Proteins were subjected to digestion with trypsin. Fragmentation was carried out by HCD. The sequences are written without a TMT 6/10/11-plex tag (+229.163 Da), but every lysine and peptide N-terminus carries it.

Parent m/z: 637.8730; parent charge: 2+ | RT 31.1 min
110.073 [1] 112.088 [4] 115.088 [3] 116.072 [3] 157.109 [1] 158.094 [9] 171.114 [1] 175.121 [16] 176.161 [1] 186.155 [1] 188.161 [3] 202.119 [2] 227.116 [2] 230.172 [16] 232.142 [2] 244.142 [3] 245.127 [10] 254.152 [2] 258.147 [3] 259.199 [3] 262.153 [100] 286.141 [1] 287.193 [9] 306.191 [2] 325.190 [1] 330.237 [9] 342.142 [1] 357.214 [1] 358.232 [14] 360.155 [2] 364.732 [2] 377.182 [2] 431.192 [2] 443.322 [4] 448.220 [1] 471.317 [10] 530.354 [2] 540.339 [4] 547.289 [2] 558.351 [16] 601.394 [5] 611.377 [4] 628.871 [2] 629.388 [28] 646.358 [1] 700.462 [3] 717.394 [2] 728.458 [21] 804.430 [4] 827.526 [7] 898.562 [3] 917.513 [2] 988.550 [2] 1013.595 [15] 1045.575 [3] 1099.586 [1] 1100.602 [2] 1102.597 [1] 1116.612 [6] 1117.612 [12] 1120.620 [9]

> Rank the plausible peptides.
{"GALSAVVADSR": 0.99}

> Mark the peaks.
* 262.153 = y2
* 629.388 = b5
* 728.458 = b6
* 175.121 = y1
* 558.351 = b4
* 230.172 = whole tag
* 1013.595 = b9
* 358.232 = b2
* 471.317 = b3
* 245.127 = y2-NH3
* 158.094 = y1-NH3
* 287.193 = b1
* 330.237 = a2
* 827.526 = b7
* 601.394 = a5
* 443.322 = a3
* 112.088 = imm. R-NH3
* 804.430 = y8
* 611.377 = b5-H2O
* 540.339 = b4-H2O
* 700.462 = a6
* 244.142 = y2-H2O
* 259.199 = a1
* 258.147 = int(SAV)
* 898.562 = b8
* 360.155 = y3-NH3
* 530.354 = a4
* 628.871 = parent-H2O²⁺
* 917.513 = y9
* 717.394 = y7
* 431.192 = y4-NH3
* 377.182 = y3
* 547.289 = y5
* 988.550 = y10
* 646.358 = y6
* 171.114 = int(AV)
* 157.109 = y1-H2O
* 448.220 = y4
* 286.141 = int(VAD)
* 357.214 = int(SAVV)

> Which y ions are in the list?
y1, y2, y3, y4, y5, y6, y7, y8, y9 and y10.

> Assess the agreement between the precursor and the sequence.
Error +9.5 ppm vs. calculated m/z 637.8669.

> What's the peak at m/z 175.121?
The peak at m/z 175.121 is assigned to y1, which represents the last residue (R), charge 1+.

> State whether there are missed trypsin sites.
No missed cleavages.